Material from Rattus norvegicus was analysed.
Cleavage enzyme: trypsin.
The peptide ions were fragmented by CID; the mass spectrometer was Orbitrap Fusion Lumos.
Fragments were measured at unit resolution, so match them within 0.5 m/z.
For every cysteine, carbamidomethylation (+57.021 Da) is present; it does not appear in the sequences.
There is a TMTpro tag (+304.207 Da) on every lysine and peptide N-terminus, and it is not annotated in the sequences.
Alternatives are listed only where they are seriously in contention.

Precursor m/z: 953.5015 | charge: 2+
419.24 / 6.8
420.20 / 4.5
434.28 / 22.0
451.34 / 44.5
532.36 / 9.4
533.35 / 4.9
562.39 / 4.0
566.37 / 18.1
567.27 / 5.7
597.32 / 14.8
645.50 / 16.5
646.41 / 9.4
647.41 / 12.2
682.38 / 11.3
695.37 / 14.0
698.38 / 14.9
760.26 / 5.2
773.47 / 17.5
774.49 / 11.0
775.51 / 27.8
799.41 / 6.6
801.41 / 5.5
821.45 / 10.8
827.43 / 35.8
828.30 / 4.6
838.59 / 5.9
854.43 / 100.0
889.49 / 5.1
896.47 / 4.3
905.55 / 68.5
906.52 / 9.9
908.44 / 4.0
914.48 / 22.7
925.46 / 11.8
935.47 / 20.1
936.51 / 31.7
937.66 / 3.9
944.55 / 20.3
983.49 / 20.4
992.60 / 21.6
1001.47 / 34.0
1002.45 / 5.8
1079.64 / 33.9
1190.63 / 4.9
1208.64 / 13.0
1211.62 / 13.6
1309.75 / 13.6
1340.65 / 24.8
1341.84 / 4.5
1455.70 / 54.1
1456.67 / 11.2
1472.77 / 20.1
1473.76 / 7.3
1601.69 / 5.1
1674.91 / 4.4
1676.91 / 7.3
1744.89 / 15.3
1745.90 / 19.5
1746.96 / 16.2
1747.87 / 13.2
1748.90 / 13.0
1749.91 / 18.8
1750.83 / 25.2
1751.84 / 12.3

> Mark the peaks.
451.34 -> y1 +K, 566.37 -> y2 +D, 695.37 -> y3 +E, 905.55 -> y5 +PL, 992.60 -> y6 +S, 1079.64 -> y7 +S, 1208.64 -> y8 +E, 1309.75 -> y9 +T, 1472.77 -> y10 +Y, 434.28 -> b1 +E, 597.32 -> b2 +Y, 698.38 -> b3 +T, 827.43 -> b4 +E, 914.48 -> b5 +S, 1001.47 -> b6 +S, 1211.62 -> b8 +PL, 1340.65 -> b9 +E, 1455.70 -> b10 +D, 1190.63 -> y8-H2O, 896.47 -> b5-H2O, 983.49 -> b6-H2O, 799.41 -> a4, 944.55 -> prec-H2O++, 567.27 -> y2 isotope, 828.30 -> b4 isotope, 906.52 -> y5 isotope, 1002.45 -> b6 isotope, 1341.84 -> b9 isotope, 1456.67 -> b10 isotope, 1473.76 -> y10 isotope

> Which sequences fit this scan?
1) EYTESSPLEDK (99%)

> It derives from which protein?
Vacuolar protein sorting 13 homolog A (Vps13a, A0A8I5ZVN0), residues 2998 to 3008 (other genes whose proteins hold it: 2).

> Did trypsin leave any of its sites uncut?
Missed cleavages: none.

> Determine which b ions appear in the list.
b1, b2, b3, b4, b5, b6, b8, b9 and b10.